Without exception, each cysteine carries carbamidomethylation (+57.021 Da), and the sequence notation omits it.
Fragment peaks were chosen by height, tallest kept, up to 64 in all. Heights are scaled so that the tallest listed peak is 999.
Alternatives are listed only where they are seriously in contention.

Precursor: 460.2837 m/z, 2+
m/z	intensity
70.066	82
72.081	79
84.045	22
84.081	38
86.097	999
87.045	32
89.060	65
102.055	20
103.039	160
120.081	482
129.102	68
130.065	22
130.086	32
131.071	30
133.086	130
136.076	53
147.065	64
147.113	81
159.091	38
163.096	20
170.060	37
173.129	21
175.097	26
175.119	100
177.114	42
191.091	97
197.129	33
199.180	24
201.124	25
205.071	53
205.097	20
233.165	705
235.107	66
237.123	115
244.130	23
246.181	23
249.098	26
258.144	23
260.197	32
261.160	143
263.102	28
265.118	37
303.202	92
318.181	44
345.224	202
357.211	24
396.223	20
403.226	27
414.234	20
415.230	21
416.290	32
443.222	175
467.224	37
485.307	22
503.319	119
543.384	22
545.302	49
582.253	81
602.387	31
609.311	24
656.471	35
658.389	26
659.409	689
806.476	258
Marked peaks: 147.113 is y_1, 246.181 is y_2, 303.202 is y_3, 416.290 is y_4, 503.319 is y_5, 602.387 is y_6, 659.409 is y_7, 806.476 is y_8, 261.160 is b_2, 318.181 is b_3, 129.102 is y_1-H2O, 130.086 is y_1-NH3, 485.307 is y_5-H2O, 233.165 is a_2, 173.129 is int(SI-CO), 201.124 is int(SI), 205.097 is int(FG), 244.130 is int(GVS), 258.144 is int(SIG), 357.211 is int(GVSI), 72.081 is V immonium, 84.081 is K-NH3 immonium, 86.097 is L/I immonium, 120.081 is F immonium
ID: LFGVSIGVK (99%)
Modified residues: none
Chemical formula: C44H74N10O11
Calculated monoisotopic mass: 918.5539 Da
Precursor error: -1.1 ppm
Bonds covered: 8 of 8
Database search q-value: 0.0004
Residues the ladder does not order: none

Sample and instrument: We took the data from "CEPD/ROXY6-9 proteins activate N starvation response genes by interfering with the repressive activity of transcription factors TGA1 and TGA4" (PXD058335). The sample analysed here came from Arabidopsis thaliana. Sample conditions: strain: Col-0; material: root; treatment: biotin 150 µM, 1 h; extract: streptavidin pull-down of biotinylated proteins. Peptides were produced with trypsin as the protease. The mass spectrometer used for acquisition was Q Exactive HF. Peaks come from MaxQuant's processed lists, in which most multiply charged fragments are given as 1+.